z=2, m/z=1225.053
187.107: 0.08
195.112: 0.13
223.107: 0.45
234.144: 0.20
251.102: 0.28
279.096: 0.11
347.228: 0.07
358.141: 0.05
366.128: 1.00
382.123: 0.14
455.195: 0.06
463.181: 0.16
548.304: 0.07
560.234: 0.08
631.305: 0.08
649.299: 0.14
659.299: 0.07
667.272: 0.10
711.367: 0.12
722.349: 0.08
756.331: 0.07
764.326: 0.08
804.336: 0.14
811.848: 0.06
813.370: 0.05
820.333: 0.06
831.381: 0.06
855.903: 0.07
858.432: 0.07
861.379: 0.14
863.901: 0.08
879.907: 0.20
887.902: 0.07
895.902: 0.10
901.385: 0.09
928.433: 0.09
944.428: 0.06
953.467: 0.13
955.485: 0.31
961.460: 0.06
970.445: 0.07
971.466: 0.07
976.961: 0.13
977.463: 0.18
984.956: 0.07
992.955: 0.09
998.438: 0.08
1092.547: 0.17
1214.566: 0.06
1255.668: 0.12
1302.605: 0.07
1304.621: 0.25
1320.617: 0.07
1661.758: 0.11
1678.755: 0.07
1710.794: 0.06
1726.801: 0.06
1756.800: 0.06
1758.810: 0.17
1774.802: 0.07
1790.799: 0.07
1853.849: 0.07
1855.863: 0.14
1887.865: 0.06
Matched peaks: 234.144 y2, 347.228 y3, 548.304 y5, 711.367 y6, 858.432 y7, 955.485 y8, 1092.547 y9, 1320.617 y11, 1790.799 y15, 895.902 y15++, 1887.865 y16, 944.428 y16++, 992.955 y17++, 251.102 b2, 366.128 b3, 659.299 b6, 1302.605 y11-H2O, 1726.801 y15-CH4SO, 863.901 y15-CH4SO++, 223.107 a2, 631.305 a6, 195.112 int. PP, 279.096 int. YD, 722.349 int. PFYSNI
Possible identities:
1. SYDVPPPPM[Oxidation]EP[Oxidation]DHPFYSNISK | less likely
2. SYDVPPP[Oxidation]PM[Oxidation]EPDHPFYSNISK | less likely
3. SYDVPPPP[Oxidation]M[Oxidation]EPDHPFYSNISK | less likely
4. SYDVPP[Oxidation]P[Oxidation]PMEPDHPFYSNISK | less likely
Same sequence; the site is what is uncertain.
Neutral mass: 2448.091 Da

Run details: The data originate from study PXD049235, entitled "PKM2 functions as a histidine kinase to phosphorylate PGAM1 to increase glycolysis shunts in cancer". The specimen is from Homo sapiens. PGAM1 immunoprecipitated from A549 cells, SDS-PAGE, in-gel reduction, alkylation and trypsin/chymotrypsin digestion; nano-LC C18 (Easy-nLC 1200) on Q Exactive, positive mode, data-dependent HCD, m/z 300-1800. Experimental condition: strain: A549; material: cells; extract: PGAM1 immunoprecipitate, in-gel digest. The proteins were cleaved with trypsin. Measured on Q Exactive HF (HCD).